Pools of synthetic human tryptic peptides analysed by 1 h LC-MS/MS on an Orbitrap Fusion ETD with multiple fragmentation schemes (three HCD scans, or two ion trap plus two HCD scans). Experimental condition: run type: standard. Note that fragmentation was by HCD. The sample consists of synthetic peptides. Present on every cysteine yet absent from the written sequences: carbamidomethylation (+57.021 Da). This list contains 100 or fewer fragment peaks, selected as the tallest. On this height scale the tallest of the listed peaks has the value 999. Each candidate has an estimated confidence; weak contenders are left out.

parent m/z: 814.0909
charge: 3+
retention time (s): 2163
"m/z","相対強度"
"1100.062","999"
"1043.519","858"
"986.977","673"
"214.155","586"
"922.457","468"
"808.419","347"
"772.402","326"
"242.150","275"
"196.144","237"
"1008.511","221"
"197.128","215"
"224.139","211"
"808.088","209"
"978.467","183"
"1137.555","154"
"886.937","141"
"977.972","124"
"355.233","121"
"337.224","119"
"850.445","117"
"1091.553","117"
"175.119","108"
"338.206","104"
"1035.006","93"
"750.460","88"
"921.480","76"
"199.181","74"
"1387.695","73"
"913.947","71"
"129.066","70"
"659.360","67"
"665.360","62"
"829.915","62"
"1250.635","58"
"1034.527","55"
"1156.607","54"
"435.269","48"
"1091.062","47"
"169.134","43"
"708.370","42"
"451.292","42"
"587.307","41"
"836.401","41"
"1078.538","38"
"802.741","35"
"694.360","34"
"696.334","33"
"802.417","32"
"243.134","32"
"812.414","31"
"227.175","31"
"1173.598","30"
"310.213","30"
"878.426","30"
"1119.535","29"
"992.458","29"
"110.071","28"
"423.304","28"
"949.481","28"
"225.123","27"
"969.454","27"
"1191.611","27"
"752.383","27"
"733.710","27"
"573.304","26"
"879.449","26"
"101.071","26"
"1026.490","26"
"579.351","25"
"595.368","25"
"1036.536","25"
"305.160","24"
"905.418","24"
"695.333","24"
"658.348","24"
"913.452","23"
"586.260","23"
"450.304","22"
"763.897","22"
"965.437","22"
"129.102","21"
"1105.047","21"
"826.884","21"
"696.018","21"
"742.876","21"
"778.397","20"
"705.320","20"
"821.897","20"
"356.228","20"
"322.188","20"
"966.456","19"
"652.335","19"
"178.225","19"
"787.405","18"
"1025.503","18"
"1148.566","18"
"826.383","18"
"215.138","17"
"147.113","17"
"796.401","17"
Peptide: QIIIEANDRHLESAGQTEIFR [99%]
Molecular formula: C105H170N32O35
Measured neutral mass: 2439.251 Da
Interpreted peaks: {"y19²⁺": 1100.062, "y18²⁺": 1043.519, "y17²⁺": 986.977, "a2": 214.155, "y16²⁺": 922.457, "parent-NH3³⁺": 808.419, "y13²⁺": 772.402, "b2": 242.150, "y9": 1008.511, "b2-H2O": 224.139, "parent-H2O³⁺": 808.088, "y17-NH3²⁺": 978.467, "y10": 1137.555, "y15²⁺": 886.937, "y17-H2O²⁺": 977.972, "b3": 355.233, "b3-H2O": 337.224, "y7": 850.445, "y19-NH3²⁺": 1091.553, "y1": 175.119, "b3-NH3": 338.206, "y18-NH3²⁺": 1035.006, "y8": 921.480, "internal-II-CO": 199.181, "y12": 1387.695, "y16-NH3²⁺": 913.947, "internal-AG": 129.066, "y5": 665.360, "y14²⁺": 829.915, "y11": 1250.635, "y20²⁺": 1156.607, "y3": 435.269, "y19-H2O²⁺": 1091.062, "b12-NH3²⁺": 708.370, "b4-NH3": 451.292, "b10-NH3²⁺": 587.307, "internal-IE": 243.134, "internal-II": 227.175, "b10-NH3": 1173.598, "y15-NH3²⁺": 878.426, "y10-H2O": 1119.535, "imm H": 110.071, "b2-NH3": 225.123, "y19³⁺": 733.710, "b8-H2O": 879.449, "a1": 101.071, "b5-H2O": 579.351, "b9-NH3": 1036.536, "y2-NH3": 305.160, "y16-H2O²⁺": 913.452, "b4-H2O": 450.304, "y18³⁺": 696.018, "y2": 322.188, "b14-NH3²⁺": 787.405, "internal-IE-CO": 215.138}